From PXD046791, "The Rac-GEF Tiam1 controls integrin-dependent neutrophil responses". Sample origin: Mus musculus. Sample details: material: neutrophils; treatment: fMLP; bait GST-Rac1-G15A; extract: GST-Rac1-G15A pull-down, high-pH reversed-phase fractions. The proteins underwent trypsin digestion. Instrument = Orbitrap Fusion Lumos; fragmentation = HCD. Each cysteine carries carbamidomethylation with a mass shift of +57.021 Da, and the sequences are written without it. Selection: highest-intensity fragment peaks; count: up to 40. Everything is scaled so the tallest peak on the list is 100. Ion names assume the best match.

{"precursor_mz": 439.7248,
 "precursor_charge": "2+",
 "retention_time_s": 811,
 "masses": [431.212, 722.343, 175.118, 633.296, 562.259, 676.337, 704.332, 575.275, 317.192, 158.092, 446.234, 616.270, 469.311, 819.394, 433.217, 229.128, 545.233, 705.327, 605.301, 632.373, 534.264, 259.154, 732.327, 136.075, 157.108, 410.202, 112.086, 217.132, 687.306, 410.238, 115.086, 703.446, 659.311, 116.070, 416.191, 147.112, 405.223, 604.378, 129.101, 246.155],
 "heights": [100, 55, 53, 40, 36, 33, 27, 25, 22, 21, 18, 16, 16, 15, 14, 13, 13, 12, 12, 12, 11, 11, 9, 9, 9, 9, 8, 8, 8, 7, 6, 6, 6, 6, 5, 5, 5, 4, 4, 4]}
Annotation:
* 175.118 = y1 +R
* 246.155 = y2 +A
* 317.192 = y3 +A
* 446.234 = y4 +E
* 575.275 = y5 +E
* 722.343 = y6 +F
* 433.217 = b3 +RFE
* 562.259 = b4 +E
* 633.296 = b5 +A
* 704.332 = b6 +A
* 157.108 = y1-18
* 158.092 = y1-17
* 229.128 = y2-17
* 416.191 = b3-17
* 545.233 = b4-17
* 616.270 = b5-17
* 687.306 = b6-17
* 405.223 = a3
* 534.264 = a4
* 605.301 = a5
* 676.337 = a6
* 431.212 = parent-17(2+)
* 112.086 = immonium R-17
Best match: RFEEAAR - 99%
Precursor error: -6.3 ppm | Cleavages seen: 6 of 6 | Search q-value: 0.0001 | From protein: Unconventional myosin-If (Myo1f, P70248) | Residues: 858-864 | Species: Mus musculus | Stretches of unproven order: none